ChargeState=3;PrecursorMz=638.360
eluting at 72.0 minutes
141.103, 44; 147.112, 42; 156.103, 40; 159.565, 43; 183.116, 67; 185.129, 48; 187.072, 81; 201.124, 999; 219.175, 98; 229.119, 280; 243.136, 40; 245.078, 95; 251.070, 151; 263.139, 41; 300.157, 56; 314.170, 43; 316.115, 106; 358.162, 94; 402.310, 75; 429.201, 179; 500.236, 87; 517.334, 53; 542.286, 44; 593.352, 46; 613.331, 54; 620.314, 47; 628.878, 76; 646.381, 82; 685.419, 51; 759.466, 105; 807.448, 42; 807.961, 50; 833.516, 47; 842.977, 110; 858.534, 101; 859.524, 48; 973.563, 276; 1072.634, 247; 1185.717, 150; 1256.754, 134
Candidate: DLADELALVDVIEDK[Methyl]LK, fairly confident
Modifications: methylation on K15
Molecular formula: C85H145N19O30
Monoisotopic mass: 1912.0405 Da
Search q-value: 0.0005
Protein: L-lactate dehydrogenase A chain (LDHA, P00338)
Residues: 43-59
Neutral mass: 1912.058 Da
Labelled peaks:
201.124: a2
229.119: b2
973.563: y8
1072.634: y9
429.201: internal LADE
1185.717: y10
1256.754: y11
842.977: y15 2+
316.115: internal ADE
759.466: y6
858.534: y7
245.078: internal DE
358.162: internal DEL
646.381: y5
187.072: internal AD
628.878: y11 2+
402.310: y3
300.157: b3
517.334: y4
685.419: y12 2+
185.129: internal LA
314.170: internal ELA
147.112: y1
243.136: internal EL

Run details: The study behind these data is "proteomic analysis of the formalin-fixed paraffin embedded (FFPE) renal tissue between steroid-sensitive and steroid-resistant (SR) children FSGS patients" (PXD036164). The specimen is from Homo sapiens. Enzyme: trypsin. Fragmentation by HCD; spectra measured on Q Exactive HF.